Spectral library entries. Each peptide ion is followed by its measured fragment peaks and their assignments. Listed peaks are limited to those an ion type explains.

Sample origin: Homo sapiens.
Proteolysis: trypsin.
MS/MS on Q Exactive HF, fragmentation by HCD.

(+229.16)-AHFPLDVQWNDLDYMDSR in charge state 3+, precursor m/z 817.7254
110.072 : 9.0 (immonium H)
112.087 : 3.5 (immonium R-NH3)
120.081 : 34.5 (immonium F)
136.076 : 10.6 (immonium Y)
158.092 : 9.4 (y(1)-NH3)
159.092 : 29.9 (immonium W)
175.119 : 15.9 (y(1))
183.149 : 16.6 (int. PL-CO)
201.123 : 3.5 (int. LD-CO)
211.144 : 9.3 (int. PL)
219.637 : 5.2 (b(2)++)
229.118 : 4.6 (int. LD)
230.077 : 4.3 (int. ND)
230.170 : 23.1 (intact tag)
244.140 : 3.2 (y(2)-H2O)
245.124 : 6.1 (y(2)-NH3)
251.103 : 4.5 (int. DY-CO)
257.140 : 4.2 (int. HF-CO)
262.151 : 80.1 (y(2))
273.212 : 8.9 (a(1))
279.098 : 2.9 (int. DY)
285.134 : 3.7 (int. HF)
293.171 : 14.8 (b(3)++)
301.207 : 31.8 (b(1))
326.171 : 49.6 (int. PLD)
341.697 : 11.1 (b(4)++)
343.161 : 3.0 (int. DVQ)
344.145 : 4.3 (int. DLD)
360.151 : 5.2 (y(3)-NH3)
377.178 : 4.1 (y(3))
398.239 : 7.5 (b(5)++)
410.271 : 20.0 (a(2))
425.239 : 2.9 (int. PLDV)
438.266 : 100.0 (b(2))
455.753 : 55.8 (b(6)++)
473.239 : 6.3 (int. FPLD)
508.218 : 4.1 (y(4))
557.340 : 33.0 (a(3))
585.335 : 92.8 (b(3))
671.281 : 35.1 (y(5))
786.308 : 10.0 (y(6))
795.471 : 4.3 (b(5))
899.393 : 14.1 (y(7))
910.498 : 30.9 (b(6))
1009.567 : 4.8 (b(7))
1014.420 : 6.9 (y(8))
1128.463 : 8.8 (y(9))
1314.542 : 6.1 (y(10))
Estimated confidence: high

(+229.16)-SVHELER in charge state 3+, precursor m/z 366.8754
110.072 : 100.0 (immonium H)
112.087 : 2.3 (immonium R-NH3)
158.092 : 4.9 (y(1)-NH3)
175.119 : 22.2 (y(1))
215.139 : 6.9 (int. EL-CO)
225.123 : 1.8 (int. EL-H2O)
230.170 : 48.1 (intact tag)
243.134 : 2.8 (int. EL)
267.109 : 2.2 (int. HE)
277.168 : 3.1 (b(3)++)
287.135 : 3.8 (y(2)-NH3)
289.207 : 8.5 (a(1))
304.161 : 4.1 (y(2))
317.202 : 40.2 (b(1))
341.689 : 2.0 (b(4)++)
342.177 : 2.0 (y(5)++)
388.276 : 20.4 (a(2))
398.260 : 3.5 (b(2)-H2O)
416.270 : 30.8 (b(2))
417.245 : 11.6 (y(3))
525.334 : 2.3 (a(3))
528.278 : 5.6 (y(4)-H2O)
546.288 : 11.5 (y(4))
553.330 : 2.9 (b(3))
683.347 : 2.1 (y(5))
Estimated confidence: high